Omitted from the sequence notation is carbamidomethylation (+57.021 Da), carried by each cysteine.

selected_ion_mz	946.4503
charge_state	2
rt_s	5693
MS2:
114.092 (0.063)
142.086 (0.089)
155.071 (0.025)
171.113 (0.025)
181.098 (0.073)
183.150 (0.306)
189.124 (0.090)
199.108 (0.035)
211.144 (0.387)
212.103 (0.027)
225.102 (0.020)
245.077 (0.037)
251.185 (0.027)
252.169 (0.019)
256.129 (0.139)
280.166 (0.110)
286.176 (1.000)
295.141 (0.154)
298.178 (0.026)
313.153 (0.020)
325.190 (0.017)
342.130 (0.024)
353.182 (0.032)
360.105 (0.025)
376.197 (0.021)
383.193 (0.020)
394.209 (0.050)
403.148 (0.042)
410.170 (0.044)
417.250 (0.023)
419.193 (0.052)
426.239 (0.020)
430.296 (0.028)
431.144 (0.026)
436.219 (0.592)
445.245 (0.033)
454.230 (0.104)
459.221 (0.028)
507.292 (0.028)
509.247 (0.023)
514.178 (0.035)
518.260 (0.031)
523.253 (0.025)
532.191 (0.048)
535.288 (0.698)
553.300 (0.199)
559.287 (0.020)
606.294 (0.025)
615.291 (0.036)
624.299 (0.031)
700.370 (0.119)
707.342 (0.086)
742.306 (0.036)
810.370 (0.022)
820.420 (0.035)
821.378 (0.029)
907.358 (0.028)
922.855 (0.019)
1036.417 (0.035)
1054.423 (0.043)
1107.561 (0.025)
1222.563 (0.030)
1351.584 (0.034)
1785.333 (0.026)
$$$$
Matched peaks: y2+ +LG at 189.124, y3+ +P at 286.176, b1+ +[Acetyl]-V at 142.086, b2+ +N at 256.129, b3+ +P at 353.182, b4+ +T at 454.230, b5+ +V at 553.300, b6+ +F at 700.370, y2-H2O+ at 171.113, b4-H2O+ at 436.219, b5-H2O+ at 535.288, a1+ at 114.092, a3+ at 325.190, internal-PT-H2O at 181.098, internal-PL-CO at 183.150, internal-PT at 199.108, internal-PL at 211.144, internal-NP at 212.103, internal-DE at 245.077, internal-PTV-H2O at 280.166, internal-NPT-H2O at 295.141, internal-PTV at 298.178, internal-NPT at 313.153, internal-DEP at 342.130, internal-DDE at 360.105, internal-TADD at 403.148, internal-FFD at 410.170, internal-ADDE at 431.144, internal-PTVF at 445.245, internal-FFDI at 523.253, internal-PTVFFD at 707.342
Top candidate: [Acetyl]-VNPTVFFDITADDEPLG
Confidence: 99%
Modified residues: acetylation on the N-terminus
Chemical formula: C86H126N18O30
Calculated mass: 1890.8887 Da
Error: -1.4 ppm
Explained intensity: 83%
Bond coverage: 8 of 16
From protein: Peptidyl-prolyl cis-trans isomerase A (Ppia, P17742)
Organism: Mus musculus
Observed mass: 1890.886 Da
Residues whose order the peaks leave open: F7-E14, L16-G17

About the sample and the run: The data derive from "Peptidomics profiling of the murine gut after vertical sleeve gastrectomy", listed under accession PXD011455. The specimen is from Mus musculus. Proteolytic digestion was not part of the sample preparation. Measured on Q Exactive.